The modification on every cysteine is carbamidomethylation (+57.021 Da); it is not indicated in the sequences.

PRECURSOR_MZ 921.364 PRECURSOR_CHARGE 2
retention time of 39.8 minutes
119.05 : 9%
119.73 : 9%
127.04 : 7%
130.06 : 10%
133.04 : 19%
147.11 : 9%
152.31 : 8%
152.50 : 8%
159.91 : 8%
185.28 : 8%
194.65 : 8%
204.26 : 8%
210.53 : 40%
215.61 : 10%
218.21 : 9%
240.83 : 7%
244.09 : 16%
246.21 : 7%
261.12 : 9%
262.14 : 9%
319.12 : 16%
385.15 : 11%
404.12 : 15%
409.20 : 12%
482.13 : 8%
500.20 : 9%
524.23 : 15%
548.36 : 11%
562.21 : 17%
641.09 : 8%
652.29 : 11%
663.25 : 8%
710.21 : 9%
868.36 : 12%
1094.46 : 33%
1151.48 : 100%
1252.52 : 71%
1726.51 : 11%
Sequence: GGECWTGPESEQDFDK (confident, 99%)
Elemental formula: C77H108N20O31S; Intensity explained: 54%; Bonds covered: 11 of 15; Specificity: one end was not made by the enzyme; Order not fixed by the main ion series: G1-E3, P8-E9, S10-E11
Annotation: y1 147.11; y2 262.14; y3 409.20; y4 524.23; y5 652.29; y7 868.36; y9 1094.46; y10 1151.48; y11 1252.52; b3 244.09; b4 404.12; imm(C(cam)) 133.04

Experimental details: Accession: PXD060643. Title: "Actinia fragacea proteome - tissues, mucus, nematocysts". The analysed material came from Actinia fragacea. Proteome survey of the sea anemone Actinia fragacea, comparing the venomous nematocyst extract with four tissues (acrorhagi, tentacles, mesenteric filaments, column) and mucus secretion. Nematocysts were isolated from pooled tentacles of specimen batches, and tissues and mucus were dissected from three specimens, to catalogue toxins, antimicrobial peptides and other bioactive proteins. Experimental condition: extract: SDT buffer protein extract, trypsin digest. Peptides were produced with trypsin as the protease. MS/MS acquired on Q Exactive HF.